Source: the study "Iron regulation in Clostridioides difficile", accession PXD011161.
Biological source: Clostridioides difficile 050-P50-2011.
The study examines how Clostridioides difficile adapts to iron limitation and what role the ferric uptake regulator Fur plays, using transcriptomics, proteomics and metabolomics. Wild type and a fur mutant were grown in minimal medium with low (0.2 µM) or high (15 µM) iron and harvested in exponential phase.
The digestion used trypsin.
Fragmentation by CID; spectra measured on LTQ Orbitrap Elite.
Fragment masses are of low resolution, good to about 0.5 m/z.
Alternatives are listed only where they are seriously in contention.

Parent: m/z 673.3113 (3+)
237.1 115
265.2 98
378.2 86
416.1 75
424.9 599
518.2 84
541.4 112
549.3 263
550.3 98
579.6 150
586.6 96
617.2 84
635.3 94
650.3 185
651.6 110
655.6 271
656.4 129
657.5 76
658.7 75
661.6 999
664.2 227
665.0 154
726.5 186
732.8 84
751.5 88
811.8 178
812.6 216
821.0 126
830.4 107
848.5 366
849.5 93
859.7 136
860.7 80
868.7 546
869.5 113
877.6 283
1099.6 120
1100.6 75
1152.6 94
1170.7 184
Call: TYIGTTESMDAPTTPNYR, probability 0.90
PTMs: none; Elemental formula: C86H132N22O32S; Monoisotopic mass: 2016.9099 Da; Error: +1.1 ppm; Bond coverage: 7 of 17; Neutral mass: 2016.912 Da; Order taken from the database: T1-Y2, G4-D10, P15-R18
Fragment annotation:
237.1 115 a2
265.2 98 b2
378.2 86 b3
416.1 75 ?
424.9 599 y7^2+
518.2 84 y9^2+ or b5-H2O
541.4 112 b10-H2O^2+
549.3 263 y4
550.3 98 ?
579.6 150 ?
586.6 96 ?
617.2 84 ?
635.3 94 ?
650.3 185 y5
651.6 110 ?
655.6 271 ?
656.4 129 ?
657.5 76 ?
658.7 75 ?
661.6 999 ?
664.2 227 ?
665.0 154 ?
726.5 186 b14-H2O^2+
732.8 84 y13-H2O^2+
751.5 88 y6
811.8 178 ?
812.6 216 ?
821.0 126 y15^2+
830.4 107 y7-H2O
848.5 366 y7
849.5 93 y7 iso1
859.7 136 ?
860.7 80 ?
868.7 546 y16-H2O^2+
869.5 113 ?
877.6 283 y16^2+
1099.6 120 b10
1100.6 75 b10 iso1
1152.6 94 ?
1170.7 184 b11